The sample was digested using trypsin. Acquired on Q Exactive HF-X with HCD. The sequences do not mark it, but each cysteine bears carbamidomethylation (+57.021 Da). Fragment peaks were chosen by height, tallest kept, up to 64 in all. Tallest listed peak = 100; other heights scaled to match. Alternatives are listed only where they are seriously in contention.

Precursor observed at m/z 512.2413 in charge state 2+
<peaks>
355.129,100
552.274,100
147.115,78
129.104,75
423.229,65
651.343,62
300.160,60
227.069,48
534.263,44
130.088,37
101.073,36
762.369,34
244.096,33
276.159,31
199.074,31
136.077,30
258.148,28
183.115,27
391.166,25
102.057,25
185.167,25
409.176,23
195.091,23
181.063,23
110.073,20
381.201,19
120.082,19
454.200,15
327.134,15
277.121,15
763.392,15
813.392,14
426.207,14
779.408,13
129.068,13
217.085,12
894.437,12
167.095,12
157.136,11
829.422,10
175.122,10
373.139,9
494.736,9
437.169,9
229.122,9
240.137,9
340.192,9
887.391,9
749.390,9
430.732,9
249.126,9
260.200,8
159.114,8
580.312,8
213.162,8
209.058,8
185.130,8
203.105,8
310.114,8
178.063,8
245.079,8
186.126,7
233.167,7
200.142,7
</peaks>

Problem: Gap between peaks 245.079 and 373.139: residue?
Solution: The gap is 128.060, which matches glutamine (Q), residue mass 128.059.

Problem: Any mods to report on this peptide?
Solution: No, none.

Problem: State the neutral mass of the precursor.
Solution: The neutral mass is 1022.468 Da, from (m/z − 1.00728) × 2.

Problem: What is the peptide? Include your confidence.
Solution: EDQVEFEK - 0.99

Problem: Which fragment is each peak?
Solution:
147.115,y1
276.159,y2
423.229,y3
552.274,y4
651.343,y5
779.408,y6
894.437,y7
245.079,b2
373.139,b3
129.104,y1-18
130.088,y1-17
258.148,y2-18
534.263,y4-18
381.201,y6-18(2+)
227.069,b2-18
355.129,b3-18
454.200,b4-18
102.057,a1
217.085,a2
229.122,int. VE
244.096,int. DQ
249.126,int. EF-28
277.121,int. EF
101.073,imm. Q
120.082,imm. F

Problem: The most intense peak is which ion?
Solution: Assignment for m/z 355.129: b3-18, i.e. the first 3 residues (EDQ), charge 1+ after loss of water.

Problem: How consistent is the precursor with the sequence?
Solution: m/z (calc) = 512.2351; error = +12.1 ppm.

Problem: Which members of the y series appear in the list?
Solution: y1, y2, y3, y4, y5, y6 and y7.